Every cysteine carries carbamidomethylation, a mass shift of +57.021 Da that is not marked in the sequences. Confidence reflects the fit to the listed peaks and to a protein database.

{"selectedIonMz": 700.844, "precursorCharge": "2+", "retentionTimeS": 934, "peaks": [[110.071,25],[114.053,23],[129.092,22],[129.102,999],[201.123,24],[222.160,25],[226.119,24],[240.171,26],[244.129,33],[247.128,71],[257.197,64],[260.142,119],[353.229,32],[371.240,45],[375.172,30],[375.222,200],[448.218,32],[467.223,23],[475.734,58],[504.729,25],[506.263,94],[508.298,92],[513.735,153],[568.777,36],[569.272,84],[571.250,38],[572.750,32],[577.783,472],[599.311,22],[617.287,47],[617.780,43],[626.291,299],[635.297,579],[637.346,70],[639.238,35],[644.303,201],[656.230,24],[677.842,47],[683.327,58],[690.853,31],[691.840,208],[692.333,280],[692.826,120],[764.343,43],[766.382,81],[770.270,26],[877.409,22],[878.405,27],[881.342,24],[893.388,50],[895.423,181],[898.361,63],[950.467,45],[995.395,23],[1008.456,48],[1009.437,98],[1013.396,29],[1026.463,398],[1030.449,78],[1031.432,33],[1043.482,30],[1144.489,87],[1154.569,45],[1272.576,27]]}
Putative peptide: KKNHEEEMKDL
Est. probability: 0.99
Runners-up: none in contention
Modified residues: none
Calculated monoisotopic mass: 1399.6766 Da
Explained intensity: 57%
Bonds covered: 9 of 10
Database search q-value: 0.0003
Fragment ions: H immonium 110.071; b2-NH3 240.171; int. KD 244.129; y2 247.128; b2 257.197; int. MK 260.142; b3-H2O 353.229; b3 371.240; y3 375.222; b7 2+ 448.218; b8-H2O 2+ 504.729; y4 506.263; b4 508.298; b8 2+ 513.735; b9-H2O 2+ 568.777; b9-NH3 2+ 569.272; y9 2+ 572.750; b9 2+ 577.783; b10-H2O 2+ 626.291; b5 637.346; parent-H2O 2+ 691.840; parent-NH3 2+ 692.333; y6 764.343; b6 766.382; b7-H2O 877.409; b7-NH3 878.405; y7 893.388; b7 895.423; b8-H2O 1008.456; b8-NH3 1009.437; b8 1026.463; y8 1030.449; y9 1144.489; b9 1154.569; y10 1272.576

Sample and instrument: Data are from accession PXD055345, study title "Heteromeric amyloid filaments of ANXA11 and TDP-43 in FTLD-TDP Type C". Taxon: Homo sapiens. Protease for the digest: chymotrypsin. How were the spectra acquired? On Q Exactive Plus, using HCD.